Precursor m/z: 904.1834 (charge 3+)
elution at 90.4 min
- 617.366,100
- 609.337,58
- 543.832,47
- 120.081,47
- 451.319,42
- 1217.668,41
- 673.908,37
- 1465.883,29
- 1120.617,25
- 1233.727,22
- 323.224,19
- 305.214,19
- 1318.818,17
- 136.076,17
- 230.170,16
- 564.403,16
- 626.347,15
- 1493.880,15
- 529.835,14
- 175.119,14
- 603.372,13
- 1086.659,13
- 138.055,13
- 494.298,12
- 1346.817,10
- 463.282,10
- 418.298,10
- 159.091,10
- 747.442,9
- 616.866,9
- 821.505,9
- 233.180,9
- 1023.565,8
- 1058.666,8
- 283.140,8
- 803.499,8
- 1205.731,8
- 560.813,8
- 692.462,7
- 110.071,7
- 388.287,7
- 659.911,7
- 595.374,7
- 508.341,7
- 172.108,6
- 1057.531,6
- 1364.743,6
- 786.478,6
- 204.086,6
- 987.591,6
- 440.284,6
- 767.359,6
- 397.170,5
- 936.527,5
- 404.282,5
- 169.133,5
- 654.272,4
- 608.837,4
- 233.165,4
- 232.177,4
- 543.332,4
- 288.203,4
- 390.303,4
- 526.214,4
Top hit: (tmtpro)-RTVAAPSVFIFPPSDEQLK(tmtpro)
ID confidence: 99%
Other contenders: none close
Calculated mass: 2709.5351 Da | Mass error: -2.5 ppm | Matched intensity: 70% | Bonds covered: 13 of 18 | Order not shown by the fragments: R1-A5, P6-S7
Identified fragments:
m/z 617.366: b(9)++
m/z 609.337: y(8)++
m/z 543.832: b(8)++
m/z 120.081: immonium F
m/z 451.319: y(1)
m/z 1217.668: y(8)
m/z 673.908: b(10)++
m/z 1465.883: a(11)
m/z 1120.617: y(7)
m/z 1233.727: b(9)
m/z 305.214: whole tag
m/z 1318.818: a(10)
m/z 564.403: y(2)
m/z 1493.880: b(11)
m/z 1086.659: b(8)
m/z 494.298: b(7)++
m/z 1346.817: b(10)
m/z 747.442: b(11)++
m/z 821.505: y(4)
m/z 1023.565: y(6)
m/z 1058.666: a(8)
m/z 803.499: b(5)
m/z 1205.731: a(9)
m/z 560.813: y(7)++
m/z 692.462: y(3)
m/z 1364.743: y(9)
m/z 786.478: b(5)-NH3
m/z 987.591: b(7)
m/z 397.170: PPSD internal
m/z 936.527: y(5)
m/z 654.272: PPSDEQ internal
m/z 526.214: PPSDE internal

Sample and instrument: The sample was sourced from Homo sapiens. The enzyme used for digestion was trypsin. Tandem mass spectra were obtained on Orbitrap Exploris 480 by means of HCD fragmentation.